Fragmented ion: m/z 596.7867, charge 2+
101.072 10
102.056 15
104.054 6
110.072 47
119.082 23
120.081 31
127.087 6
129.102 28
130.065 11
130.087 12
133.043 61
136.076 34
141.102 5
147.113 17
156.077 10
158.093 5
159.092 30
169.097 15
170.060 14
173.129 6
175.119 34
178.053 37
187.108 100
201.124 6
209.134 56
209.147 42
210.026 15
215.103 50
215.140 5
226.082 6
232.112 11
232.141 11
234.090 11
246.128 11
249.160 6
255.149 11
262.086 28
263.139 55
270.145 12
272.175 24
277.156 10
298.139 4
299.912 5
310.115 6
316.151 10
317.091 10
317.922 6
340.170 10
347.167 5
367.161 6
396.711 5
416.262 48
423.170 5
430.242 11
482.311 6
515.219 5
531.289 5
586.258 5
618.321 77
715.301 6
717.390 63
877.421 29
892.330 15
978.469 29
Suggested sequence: N(deam)VTC(cam)VSDGLAR, probability 98%
Modified residues: deamidation on N1 and carbamidomethylation on C4 | Formula: C47H81N15O19S | Error: +2.9 ppm | Matched intensity: 40% | Bond coverage: 7 of 10 | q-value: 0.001 | Organism: Macrostomum lignano | Observed mass: 1191.559 Da | Order taken from the database: N1-V2, G8-A10
Peak identities:
187.108  a2
618.321  y6
717.390  y7
133.043  immonium C(cam)
215.103  b2
416.262  y4
175.119  y1
978.469  y9
877.421  y8
316.151  b3
158.093  y1-NH3
531.289  y5
298.139  b3-H2O

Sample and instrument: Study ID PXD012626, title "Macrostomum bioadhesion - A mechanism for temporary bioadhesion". Derived from Macrostomum lignano. Footprint, tail tissue or PNA pull-down proteins reduced (DTT), alkylated (iodoacetamide), digested with trypsin, chymotrypsin, V8, LysC or LysN, ZipTip C18 cleanup; nano-HPLC C18 column coupled to Q Exactive. Digestion protease: trypsin. Acquisition: HCD on Q Exactive.